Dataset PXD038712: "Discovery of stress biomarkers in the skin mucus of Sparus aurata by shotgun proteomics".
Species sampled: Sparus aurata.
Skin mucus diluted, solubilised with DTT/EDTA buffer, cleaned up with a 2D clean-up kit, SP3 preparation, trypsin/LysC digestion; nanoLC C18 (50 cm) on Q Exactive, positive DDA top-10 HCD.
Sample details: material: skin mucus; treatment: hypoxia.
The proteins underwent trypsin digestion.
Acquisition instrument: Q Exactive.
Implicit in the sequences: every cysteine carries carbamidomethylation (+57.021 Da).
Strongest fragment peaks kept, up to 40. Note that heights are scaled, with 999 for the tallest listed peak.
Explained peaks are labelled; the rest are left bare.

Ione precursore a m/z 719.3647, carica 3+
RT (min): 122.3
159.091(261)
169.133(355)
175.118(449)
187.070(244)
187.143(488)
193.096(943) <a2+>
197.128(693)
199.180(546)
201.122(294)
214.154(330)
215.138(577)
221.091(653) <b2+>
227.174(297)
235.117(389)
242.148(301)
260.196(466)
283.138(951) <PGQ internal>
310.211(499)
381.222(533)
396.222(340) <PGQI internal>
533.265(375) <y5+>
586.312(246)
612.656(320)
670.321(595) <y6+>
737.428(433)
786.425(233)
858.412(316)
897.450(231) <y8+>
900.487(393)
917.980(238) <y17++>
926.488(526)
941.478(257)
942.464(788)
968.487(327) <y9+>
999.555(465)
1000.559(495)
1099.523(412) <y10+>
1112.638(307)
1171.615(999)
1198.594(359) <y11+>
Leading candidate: GYTPGQIIQVMANIHNQSGK (0.90)
Monoisotopic mass: 2155.0844 Da
Precursor error: -5.6 ppm
Backbone bonds with an ion: 8 of 19
Source protein: Arrestin domain containing 1a (arrdc1a, A0A671YRR7)
Position in protein: 176-195
Species: Sparus aurata
Another precursor seems to contribute: LRLPAGEYVIVPSTFEPHK (3+), giving y3+ (381.222) | b7+ (737.428) | b8+ (900.487) | y8+ (942.464) | b9+ (999.555) | b10+ (1112.638)